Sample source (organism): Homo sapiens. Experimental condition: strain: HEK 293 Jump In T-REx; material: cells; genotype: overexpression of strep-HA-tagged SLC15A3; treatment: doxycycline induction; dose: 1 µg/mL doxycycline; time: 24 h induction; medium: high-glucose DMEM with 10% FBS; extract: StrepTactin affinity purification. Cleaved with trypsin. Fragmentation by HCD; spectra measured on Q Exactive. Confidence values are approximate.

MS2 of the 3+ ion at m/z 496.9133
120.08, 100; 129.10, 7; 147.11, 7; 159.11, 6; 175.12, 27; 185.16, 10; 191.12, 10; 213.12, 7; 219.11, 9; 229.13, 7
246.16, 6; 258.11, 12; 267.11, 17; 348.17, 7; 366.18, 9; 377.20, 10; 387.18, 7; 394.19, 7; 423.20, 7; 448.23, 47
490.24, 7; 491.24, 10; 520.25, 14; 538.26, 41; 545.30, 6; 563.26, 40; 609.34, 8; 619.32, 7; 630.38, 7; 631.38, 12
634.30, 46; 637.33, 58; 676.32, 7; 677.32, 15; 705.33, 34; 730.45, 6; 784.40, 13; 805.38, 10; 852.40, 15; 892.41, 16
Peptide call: HEVTAVFAADAMAR 99%
Modified residues: none; Mass error: -0.7 ppm; Explained intensity: 79%; Bonds covered: 11 of 13
Labelled peaks: imm(F) (120.08), y1 (175.12), internal-FA-CO (191.12), internal-FA (219.11), y2-NH3 (229.13), y2 (246.16), internal-AAD (258.11), b2 (267.11), b3-H2O (348.17), b3 (366.18), y3 (377.20), y4 (448.23), precursor-NH3 3+ (491.24), b5-H2O (520.25), b5 (538.26), y5 (563.26), a6 (609.34), b6-H2O (619.32), y6 (634.30), b6 (637.33), y7 (705.33), b7 (784.40), y8 (852.40)